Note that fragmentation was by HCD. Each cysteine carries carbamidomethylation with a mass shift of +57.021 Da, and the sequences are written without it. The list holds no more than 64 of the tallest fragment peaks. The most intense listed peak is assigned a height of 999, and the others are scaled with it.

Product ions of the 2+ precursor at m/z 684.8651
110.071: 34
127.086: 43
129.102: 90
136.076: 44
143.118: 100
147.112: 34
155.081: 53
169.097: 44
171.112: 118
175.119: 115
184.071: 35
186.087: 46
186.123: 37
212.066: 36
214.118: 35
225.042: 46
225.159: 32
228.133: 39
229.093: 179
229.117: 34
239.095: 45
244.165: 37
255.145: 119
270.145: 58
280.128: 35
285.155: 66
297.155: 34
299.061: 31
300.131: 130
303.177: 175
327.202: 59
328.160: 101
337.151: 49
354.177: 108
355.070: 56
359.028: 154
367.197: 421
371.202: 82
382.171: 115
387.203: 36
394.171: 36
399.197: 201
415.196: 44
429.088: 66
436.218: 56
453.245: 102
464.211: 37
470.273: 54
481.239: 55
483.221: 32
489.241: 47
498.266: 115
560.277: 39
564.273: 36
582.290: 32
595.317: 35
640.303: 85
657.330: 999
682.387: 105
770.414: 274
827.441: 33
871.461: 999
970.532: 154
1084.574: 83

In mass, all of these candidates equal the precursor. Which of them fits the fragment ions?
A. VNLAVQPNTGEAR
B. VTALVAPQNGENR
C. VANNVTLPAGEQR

Option C.

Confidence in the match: very high, 99%
Peaks accounted for:
m/z 143.118: a2
m/z 169.097: internal PA
m/z 171.112: b2
m/z 175.119: y1
m/z 186.087: internal AN
m/z 186.123: internal NV-CO
m/z 214.118: internal NV
m/z 229.093: internal NN
m/z 285.155: b3
m/z 300.131: internal ANN
m/z 303.177: y2
m/z 328.160: internal NNV
m/z 371.202: a4
m/z 382.171: b4-NH3
m/z 399.197: b4
m/z 415.196: y3-NH3
m/z 470.273: a5
m/z 481.239: b5-NH3
m/z 483.221: internal PAGEQ
m/z 489.241: y4
m/z 498.266: b5
m/z 560.277: y5
m/z 582.290: b6-NH3
m/z 640.303: y6-NH3
m/z 657.330: y6
m/z 770.414: y7
m/z 871.461: y8
m/z 970.532: y9
m/z 1084.574: y10